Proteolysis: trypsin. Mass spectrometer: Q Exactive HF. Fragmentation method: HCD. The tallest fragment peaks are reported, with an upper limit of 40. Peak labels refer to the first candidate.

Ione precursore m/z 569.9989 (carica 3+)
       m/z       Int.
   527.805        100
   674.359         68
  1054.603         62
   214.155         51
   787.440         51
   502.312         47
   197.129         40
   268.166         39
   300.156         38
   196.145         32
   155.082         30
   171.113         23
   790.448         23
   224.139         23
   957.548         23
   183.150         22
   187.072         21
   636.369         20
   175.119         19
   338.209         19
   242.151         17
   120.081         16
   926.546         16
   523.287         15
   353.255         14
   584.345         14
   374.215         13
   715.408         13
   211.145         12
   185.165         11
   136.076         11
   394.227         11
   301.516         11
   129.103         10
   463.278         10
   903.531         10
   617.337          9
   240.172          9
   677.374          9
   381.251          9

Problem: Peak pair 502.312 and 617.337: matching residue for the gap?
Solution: The step is 115.025; aspartate (D) has residue mass 115.027 and matches it.

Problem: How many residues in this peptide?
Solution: Peptide length = 16 residues.

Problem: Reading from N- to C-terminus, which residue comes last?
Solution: R, that is, arginine.

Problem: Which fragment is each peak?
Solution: y1 +R (175.119); y3 +AQ (374.215); y4 +K (502.312); y5 +D (617.337); y6 +G (674.359); y7 +I (787.440); y7^2 (394.227); y9 +GL (957.548); y10 +P (1054.603); y10^2 (527.805); y11^2 +L (584.345); y13^2 +GE (677.374); b2 +QL (242.151); b2-H2O (224.139); b3-NH3 (338.209); b5-H2O (523.287); b6-H2O (636.369); b9-H2O (903.531); a2 (214.155); PG internal (155.082); LG internal (171.113); LP-CO internal (183.150); GE internal (187.072); LP internal (211.145); LPG internal (268.166); LGE internal (300.156); LPGL internal (381.251)

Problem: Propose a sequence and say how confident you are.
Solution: QLLGELPGLIGDKAQR
Confidence: confident

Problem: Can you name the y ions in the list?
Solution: y1, y3, y4, y5, y6, y7, y9, y10, y11 and y13.

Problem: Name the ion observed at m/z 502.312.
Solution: m/z 502.312 is assigned as y4, that is, the last 4 residues (KAQR), charge 1+.

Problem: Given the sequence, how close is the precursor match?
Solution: The m/z should be 569.9966 in theory, so the error is +4.1 ppm.

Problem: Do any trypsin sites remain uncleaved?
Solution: Total missed: 1 (after K13).